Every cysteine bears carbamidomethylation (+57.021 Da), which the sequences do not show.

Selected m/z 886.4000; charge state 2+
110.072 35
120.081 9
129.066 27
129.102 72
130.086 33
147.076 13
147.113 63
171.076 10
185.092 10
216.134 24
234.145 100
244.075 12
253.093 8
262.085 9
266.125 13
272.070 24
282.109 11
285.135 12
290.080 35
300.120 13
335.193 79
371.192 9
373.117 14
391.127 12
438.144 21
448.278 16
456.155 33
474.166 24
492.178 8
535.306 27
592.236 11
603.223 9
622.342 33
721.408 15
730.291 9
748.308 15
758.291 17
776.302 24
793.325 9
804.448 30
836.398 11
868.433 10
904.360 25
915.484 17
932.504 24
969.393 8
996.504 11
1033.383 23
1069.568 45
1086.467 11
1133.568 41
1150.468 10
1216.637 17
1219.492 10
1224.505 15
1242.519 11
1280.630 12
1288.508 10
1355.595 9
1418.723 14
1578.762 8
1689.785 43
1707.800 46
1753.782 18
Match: ECTTFHQM(ox)VSSLTSK
P(correct): 99%
Precursor mass error: -3.5 ppm
Explained intensity: 72%
Bonds covered: 13 of 14
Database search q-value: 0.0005
Residues the ladder does not order: E1-C2
Interpreted peaks:
y1	147.113
y2	234.145
y3	335.193
y4	448.278
y5	535.306
y6	622.342
y7	721.408
y8	868.433
y9	996.504
y10	1133.568
y11	1280.630
b2	290.080
b3	391.127
b4	492.178
b6	776.302
b7	904.360
b9	1150.468
y1-18	129.102
y1-17	130.086
y2-18	216.134
y8-64	804.448
y9-64	932.504
y10-64	1069.568
y11-64	1216.637
y13-64	1418.723
y14-64	1578.762
b2-18	272.070
b3-18	373.117
b4-18	474.166
b6-18	758.291
b8-18	1033.383
b9-64	1086.467
b10-18	1219.492
a2	262.085
a6	748.308
internal HQ	266.125
internal FH	285.135
imm H	110.072
imm F	120.081

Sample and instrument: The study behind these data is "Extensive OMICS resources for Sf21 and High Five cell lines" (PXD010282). Species in the dataset: Spodoptera frugiperda and Trichoplusia ni. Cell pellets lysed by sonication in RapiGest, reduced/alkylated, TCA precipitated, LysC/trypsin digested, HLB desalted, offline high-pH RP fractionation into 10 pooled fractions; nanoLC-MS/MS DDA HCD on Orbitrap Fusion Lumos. Proteins were proteolysed with trypsin. Peaks come from MaxQuant's processed lists, in which most multiply charged fragments are given as 1+.